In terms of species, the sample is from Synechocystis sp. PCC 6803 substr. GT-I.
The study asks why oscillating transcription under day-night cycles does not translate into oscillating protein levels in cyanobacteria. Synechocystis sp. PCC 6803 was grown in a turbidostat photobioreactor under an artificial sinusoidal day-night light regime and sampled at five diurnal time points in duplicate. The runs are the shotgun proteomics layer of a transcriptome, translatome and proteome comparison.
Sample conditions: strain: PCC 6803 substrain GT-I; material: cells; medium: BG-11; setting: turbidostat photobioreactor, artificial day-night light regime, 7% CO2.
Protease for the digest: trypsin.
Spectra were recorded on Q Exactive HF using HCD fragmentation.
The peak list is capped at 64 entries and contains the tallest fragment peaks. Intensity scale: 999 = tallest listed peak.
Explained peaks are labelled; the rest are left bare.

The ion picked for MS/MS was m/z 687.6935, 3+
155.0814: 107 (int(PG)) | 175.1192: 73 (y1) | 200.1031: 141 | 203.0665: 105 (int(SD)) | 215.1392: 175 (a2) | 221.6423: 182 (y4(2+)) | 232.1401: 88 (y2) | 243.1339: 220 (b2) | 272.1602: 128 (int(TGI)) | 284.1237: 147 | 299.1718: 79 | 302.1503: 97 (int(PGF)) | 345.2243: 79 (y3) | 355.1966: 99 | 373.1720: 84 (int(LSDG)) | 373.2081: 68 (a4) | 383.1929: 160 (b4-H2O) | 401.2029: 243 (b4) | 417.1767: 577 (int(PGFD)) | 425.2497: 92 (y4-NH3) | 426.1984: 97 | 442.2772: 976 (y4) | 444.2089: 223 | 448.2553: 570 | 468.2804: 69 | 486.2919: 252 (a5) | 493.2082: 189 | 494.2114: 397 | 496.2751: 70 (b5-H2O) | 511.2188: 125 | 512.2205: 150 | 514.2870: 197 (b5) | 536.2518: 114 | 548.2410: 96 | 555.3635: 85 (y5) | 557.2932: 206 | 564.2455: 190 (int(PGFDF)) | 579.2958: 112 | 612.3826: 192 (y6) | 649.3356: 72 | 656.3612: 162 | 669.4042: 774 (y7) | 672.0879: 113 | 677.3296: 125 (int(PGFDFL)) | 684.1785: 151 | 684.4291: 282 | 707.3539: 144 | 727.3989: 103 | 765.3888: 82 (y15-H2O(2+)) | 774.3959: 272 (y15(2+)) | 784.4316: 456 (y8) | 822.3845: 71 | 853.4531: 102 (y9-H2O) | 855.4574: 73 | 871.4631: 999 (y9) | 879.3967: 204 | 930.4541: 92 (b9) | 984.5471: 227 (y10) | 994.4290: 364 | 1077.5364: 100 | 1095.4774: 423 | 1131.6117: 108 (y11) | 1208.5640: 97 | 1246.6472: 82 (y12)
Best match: LETGIPGFDFLSDGGLPLGR, secure
Chemical formula: C94H145N23O29 | Theoretical neutral mass: 2060.0579 Da | Mass error: +0.4 ppm | Intensity explained: 60% | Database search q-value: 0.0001 | Protein: Circadian clock protein KaiC3 (kaiC3, P74503) | Measured neutral mass: 2060.059 Da | Order not fixed by the main ion series: L1-E2, T3-G4, P6-F8